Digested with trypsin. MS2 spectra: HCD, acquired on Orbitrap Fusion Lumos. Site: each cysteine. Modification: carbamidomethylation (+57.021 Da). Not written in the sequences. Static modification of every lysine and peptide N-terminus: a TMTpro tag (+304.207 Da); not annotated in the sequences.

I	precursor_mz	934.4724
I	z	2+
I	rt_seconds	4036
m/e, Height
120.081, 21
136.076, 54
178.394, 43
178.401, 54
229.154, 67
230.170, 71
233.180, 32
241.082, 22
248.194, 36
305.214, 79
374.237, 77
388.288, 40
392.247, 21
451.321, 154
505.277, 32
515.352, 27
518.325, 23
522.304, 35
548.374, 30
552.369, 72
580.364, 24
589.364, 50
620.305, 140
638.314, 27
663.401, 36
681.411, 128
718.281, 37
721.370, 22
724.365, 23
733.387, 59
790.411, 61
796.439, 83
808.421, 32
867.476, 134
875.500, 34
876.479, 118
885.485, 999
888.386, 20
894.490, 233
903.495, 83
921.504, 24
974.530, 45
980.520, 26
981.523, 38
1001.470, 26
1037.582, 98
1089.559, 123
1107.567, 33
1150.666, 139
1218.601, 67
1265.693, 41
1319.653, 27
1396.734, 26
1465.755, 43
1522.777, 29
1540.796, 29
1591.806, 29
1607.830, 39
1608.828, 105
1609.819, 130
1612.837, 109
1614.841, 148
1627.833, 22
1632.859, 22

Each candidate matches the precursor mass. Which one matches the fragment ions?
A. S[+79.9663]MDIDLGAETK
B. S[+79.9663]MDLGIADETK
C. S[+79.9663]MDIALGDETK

(B)
Matched b and y ions stand at 8 for A, 12 for B and 9 for C.

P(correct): 0.99
Fragment ions:
451.321	y1
552.369	y2
681.411	y3
796.439	y4
867.476	y5
1037.582	y7
1150.666	y8
1265.693	y9
1396.734	y10
718.281	b3
888.386	b5
1001.470	b6
663.401	y3-H2O
505.277	b2-H3PO4
620.305	b3-H3PO4
733.387	b4-H3PO4
790.411	b5-H3PO4
903.495	b6-H3PO4
974.530	b7-H3PO4
1089.559	b8-H3PO4
1218.601	b9-H3PO4
1319.653	b10-H3PO4
885.485	prec-H3PO4^2+
305.214	cleaved tag